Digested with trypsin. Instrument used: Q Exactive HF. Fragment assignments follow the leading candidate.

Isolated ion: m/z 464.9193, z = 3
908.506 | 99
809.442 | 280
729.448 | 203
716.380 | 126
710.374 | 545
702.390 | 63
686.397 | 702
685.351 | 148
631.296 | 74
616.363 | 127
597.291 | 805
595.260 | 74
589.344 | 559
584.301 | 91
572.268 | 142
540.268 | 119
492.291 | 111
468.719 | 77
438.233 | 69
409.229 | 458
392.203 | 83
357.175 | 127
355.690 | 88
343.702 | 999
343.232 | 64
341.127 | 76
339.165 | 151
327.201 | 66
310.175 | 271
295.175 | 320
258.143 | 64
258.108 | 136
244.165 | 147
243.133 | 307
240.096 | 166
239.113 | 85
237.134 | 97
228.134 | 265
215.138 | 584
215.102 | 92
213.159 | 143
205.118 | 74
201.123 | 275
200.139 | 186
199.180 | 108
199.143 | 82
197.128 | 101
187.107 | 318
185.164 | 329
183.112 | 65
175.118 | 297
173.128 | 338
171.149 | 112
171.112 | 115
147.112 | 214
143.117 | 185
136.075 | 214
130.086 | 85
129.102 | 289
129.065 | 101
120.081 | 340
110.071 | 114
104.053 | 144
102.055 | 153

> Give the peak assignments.
175.118: y1 +R
409.229: y3 +PH
205.118: y3^2
540.268: y4 +M
597.291: y5 +G
710.374: y6 +I
355.690: y6^2
809.442: y7 +V
908.506: y8 +V
228.134: b3 +GGL
357.175: b4 +E
584.301: b6 +QV
392.203: y3-17
339.165: b4-18
200.139: a3
327.201: internal QVV
102.055: E immonium
104.053: M immonium
110.071: H immonium

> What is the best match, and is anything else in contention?
GGLEQVVIGMPHR [99%]

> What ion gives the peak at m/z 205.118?
The peak at m/z 205.118 is the ion y3^2, which here means the last 3 residues (PHR), charge 2+.